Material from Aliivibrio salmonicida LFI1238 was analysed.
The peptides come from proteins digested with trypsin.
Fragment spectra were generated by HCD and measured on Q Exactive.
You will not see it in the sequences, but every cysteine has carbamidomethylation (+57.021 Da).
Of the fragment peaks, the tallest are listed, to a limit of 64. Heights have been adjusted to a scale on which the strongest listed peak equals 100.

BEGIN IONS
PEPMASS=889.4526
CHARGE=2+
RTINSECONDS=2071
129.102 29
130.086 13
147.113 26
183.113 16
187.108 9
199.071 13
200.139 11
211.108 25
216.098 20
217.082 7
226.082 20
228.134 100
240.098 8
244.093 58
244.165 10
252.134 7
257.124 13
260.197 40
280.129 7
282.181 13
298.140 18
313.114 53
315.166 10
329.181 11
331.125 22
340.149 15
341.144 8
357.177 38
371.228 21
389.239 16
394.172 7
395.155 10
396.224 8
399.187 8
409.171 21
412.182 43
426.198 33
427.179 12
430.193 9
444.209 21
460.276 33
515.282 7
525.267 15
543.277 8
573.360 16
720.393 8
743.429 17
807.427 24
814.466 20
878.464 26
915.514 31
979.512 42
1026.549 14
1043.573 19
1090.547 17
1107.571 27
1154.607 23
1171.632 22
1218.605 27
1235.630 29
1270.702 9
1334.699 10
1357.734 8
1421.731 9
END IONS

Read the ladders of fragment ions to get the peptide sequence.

Precursor m/z 889.4526 at 2+ works out to 1776.891 Da neutral mass.

y ladder, read from the C-terminal end, beginning with water plus a proton (19.018):
y1 147.113: +128.095 = K
y2 260.197: +113.084 = L/I
y3 389.239: +129.042 = E
y4 460.276: +71.037 = A
y5 573.360: +113.084 = L/I
y6 720.393: +147.033 = M(+15.99)
y7 807.427: +87.034 = S
y8 878.464: +71.037 = A
y9 979.512: +101.048 = T
y10 1107.571: +128.059 = Q
y11 1235.630: +128.059 = Q
y12 1334.699: +99.069 = V
y13 1421.731: +87.032 = S
Delta (MH+ - last y): 356.17 = a gap, not read here

b series | from N-terminus | start H+ (1.007):
b2 228.134: +227.127 = a gap, perhaps A + R, or L/I + N, or Q + V
b3 357.177: +129.043 = E
b4 444.209: +87.032 = S
b5 543.277: +99.068 = V

These steps get as far as {227.127}ESVQQTASM[Oxidation]LAELK, leaving the gaps open. Each L may be isoleucine.

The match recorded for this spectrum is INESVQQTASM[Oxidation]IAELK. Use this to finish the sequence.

227.127 = IN (calculated 227.127)
Whole peptide: calculated 1776.893 Da, measured 1776.891.

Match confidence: very high
Fragment assignments:
m/z 129.102: y_1-H2O
m/z 130.086: y_1-NH3
m/z 147.113: y_1
m/z 187.108: internal SV
m/z 199.071: internal ES-H2O
m/z 200.139: a_2
m/z 211.108: b_2-NH3
m/z 216.098: internal NE-CO
m/z 217.082: internal ES
m/z 226.082: internal NE-H2O
m/z 228.134: b_2
m/z 244.093: internal NE
m/z 257.124: internal QQ
m/z 260.197: y_2
m/z 313.114: internal NES-H2O
m/z 315.166: internal SVQ
m/z 329.181: a_3
m/z 331.125: internal NES
m/z 340.149: b_3-NH3
m/z 357.177: b_3
m/z 371.228: y_3-H2O
m/z 389.239: y_3
m/z 426.198: b_4-H2O
m/z 427.179: b_4-NH3
m/z 430.193: internal NESV
m/z 444.209: b_4
m/z 460.276: y_4
m/z 515.282: a_5
m/z 525.267: b_5-H2O
m/z 543.277: b_5
m/z 573.360: y_5
m/z 720.393: y_6
m/z 743.429: y_7-CH4SO
m/z 807.427: y_7
m/z 814.466: y_8-CH4SO
m/z 878.464: y_8
m/z 915.514: y_9-CH4SO
m/z 979.512: y_9
m/z 1043.573: y_10-CH4SO
m/z 1090.547: y_10-NH3
m/z 1107.571: y_10
m/z 1171.632: y_11-CH4SO
m/z 1218.605: y_11-NH3
m/z 1235.630: y_11
m/z 1270.702: y_12-CH4SO
m/z 1334.699: y_12
m/z 1357.734: y_13-CH4SO
m/z 1421.731: y_13